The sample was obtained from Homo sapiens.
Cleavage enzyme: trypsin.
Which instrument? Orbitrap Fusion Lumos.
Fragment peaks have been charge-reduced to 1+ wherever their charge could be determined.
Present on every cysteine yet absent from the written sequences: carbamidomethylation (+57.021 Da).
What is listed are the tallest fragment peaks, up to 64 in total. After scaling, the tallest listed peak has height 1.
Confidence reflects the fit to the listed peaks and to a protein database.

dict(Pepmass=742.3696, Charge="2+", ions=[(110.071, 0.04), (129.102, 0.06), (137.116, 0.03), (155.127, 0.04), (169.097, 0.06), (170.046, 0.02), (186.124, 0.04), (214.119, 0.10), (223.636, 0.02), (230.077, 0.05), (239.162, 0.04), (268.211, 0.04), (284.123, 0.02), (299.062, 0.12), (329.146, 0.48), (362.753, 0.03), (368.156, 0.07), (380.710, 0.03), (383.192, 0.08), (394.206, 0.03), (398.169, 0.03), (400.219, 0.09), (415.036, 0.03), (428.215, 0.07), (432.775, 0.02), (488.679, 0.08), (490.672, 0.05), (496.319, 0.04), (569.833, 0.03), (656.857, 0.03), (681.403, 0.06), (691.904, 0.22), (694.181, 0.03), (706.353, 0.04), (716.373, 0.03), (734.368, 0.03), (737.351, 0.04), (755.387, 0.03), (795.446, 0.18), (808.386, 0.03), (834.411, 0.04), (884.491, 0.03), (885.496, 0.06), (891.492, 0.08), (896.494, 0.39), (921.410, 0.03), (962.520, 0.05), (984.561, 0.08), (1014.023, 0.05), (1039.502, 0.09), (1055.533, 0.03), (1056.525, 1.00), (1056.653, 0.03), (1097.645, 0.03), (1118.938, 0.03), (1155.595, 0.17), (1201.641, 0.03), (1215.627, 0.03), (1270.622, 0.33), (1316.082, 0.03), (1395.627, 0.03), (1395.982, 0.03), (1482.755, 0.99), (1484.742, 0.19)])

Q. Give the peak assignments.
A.
- y9, 1056.525
- b3, 329.146
- y8, 896.494
- y11, 1270.622
- y7, 795.446
- y10, 1155.595
- b2, 214.119
- a4, 400.219
- y9-17, 1039.502
- b4, 428.215
- y6, 681.403
- internal ND, 230.077
- y2, 268.211
- y1, 155.127
- y4, 496.319
- a2, 186.124
- y1-18, 137.116

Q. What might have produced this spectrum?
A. VNDVCTNGQDLIK[Label:13C(6)15N(2)]
Confidence: 99%